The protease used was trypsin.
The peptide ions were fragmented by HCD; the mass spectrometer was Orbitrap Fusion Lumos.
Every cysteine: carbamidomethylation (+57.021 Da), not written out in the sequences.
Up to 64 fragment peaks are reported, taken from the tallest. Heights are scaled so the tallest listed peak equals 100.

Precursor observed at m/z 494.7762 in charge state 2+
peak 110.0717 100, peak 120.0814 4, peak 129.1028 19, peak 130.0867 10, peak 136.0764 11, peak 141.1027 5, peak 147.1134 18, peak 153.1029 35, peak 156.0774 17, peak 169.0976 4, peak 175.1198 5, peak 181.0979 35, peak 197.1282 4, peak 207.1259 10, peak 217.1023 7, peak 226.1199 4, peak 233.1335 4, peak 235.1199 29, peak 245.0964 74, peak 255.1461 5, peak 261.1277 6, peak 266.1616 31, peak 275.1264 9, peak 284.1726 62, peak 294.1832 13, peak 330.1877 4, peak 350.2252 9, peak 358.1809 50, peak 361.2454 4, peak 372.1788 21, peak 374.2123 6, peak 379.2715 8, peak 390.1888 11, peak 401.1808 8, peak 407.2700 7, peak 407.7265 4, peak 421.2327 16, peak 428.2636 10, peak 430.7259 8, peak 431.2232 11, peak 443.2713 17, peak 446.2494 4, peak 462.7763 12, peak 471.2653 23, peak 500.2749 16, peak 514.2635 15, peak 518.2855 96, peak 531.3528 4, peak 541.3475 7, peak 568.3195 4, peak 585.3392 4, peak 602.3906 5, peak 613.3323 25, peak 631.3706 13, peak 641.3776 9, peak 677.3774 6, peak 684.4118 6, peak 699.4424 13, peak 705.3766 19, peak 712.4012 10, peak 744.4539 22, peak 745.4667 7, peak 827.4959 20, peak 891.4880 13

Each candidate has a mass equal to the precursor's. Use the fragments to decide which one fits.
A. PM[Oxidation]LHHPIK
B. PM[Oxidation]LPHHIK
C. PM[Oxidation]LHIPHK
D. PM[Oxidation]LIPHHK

D

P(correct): 99%
Ions assigned: 147.1134 -> y1, 284.1726 -> y2, 421.2327 -> y3, 518.2855 -> y4, 631.3706 -> y5, 744.4539 -> y6, 891.4880 -> y7, 446.2494 -> y7^2, 245.0964 -> b2, 358.1809 -> b3, 471.2653 -> b4, 568.3195 -> b5, 705.3766 -> b6, 129.1028 -> y1-H2O, 130.0867 -> y1-NH3, 266.1616 -> y2-H2O, 500.2749 -> y4-H2O, 827.4959 -> y7-CH4SO, 181.0979 -> b2-CH4SO, 294.1832 -> b3-CH4SO, 407.2700 -> b4-CH4SO, 641.3776 -> b6-CH4SO, 217.1023 -> a2, 330.1877 -> a3, 443.2713 -> a4, 462.7763 -> parent-CH4SO^2, 207.1259 -> int. PH-CO, 233.1335 -> int. M[Oxidation]L-CO, 235.1199 -> int. PH, 261.1277 -> int. M[Oxidation]L, 275.1264 -> int. HH, 372.1788 -> int. PHH, 374.2123 -> int. M[Oxidation]LI, 110.0717 -> imm(H)